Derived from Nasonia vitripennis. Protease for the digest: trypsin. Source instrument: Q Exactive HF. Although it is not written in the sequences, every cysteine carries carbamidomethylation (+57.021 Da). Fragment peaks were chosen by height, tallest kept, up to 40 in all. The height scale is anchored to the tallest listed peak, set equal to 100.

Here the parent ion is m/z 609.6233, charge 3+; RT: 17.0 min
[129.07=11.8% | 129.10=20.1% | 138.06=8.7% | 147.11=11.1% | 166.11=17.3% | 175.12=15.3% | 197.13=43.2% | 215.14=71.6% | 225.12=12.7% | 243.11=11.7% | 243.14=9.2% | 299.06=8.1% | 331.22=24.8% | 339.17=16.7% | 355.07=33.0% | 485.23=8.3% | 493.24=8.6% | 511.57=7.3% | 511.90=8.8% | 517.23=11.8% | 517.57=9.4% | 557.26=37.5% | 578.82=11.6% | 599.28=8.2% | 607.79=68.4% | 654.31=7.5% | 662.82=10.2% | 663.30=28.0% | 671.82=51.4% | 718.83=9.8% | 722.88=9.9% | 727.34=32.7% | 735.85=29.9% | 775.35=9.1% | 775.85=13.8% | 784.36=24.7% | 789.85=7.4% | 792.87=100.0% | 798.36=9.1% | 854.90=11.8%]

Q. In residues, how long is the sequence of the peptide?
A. Residues: 15.

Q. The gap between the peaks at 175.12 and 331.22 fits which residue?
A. gap=156.10; residue=arginine (R); residue mass=156.10

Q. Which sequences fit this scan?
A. EINQQTGAHCELDRR [99%]

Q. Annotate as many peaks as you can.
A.
  129.07 internal GA
  166.11 y2++
  175.12 y1+
  215.14 a2+
  225.12 b2-H2O+
  243.11 internal NQ
  243.14 b2+
  331.22 y2+
  339.17 b3-H2O+
  485.23 b4+
  493.24 y7++
  557.26 y9++
  599.28 y10-NH3++
  607.79 y10++
  662.82 y11-H2O++
  663.30 y11-NH3++
  671.82 y11++
  727.34 y12-NH3++
  735.85 y12++
  784.36 y13-NH3++
  792.87 y13++

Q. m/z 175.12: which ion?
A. For m/z 175.12, the assignment is y1+: the last residue (R), charge 1+.

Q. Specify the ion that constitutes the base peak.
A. m/z 792.87 is labelled y13++, which refers to the last 13 residues (NQQTGAHCELDRR), charge 2+.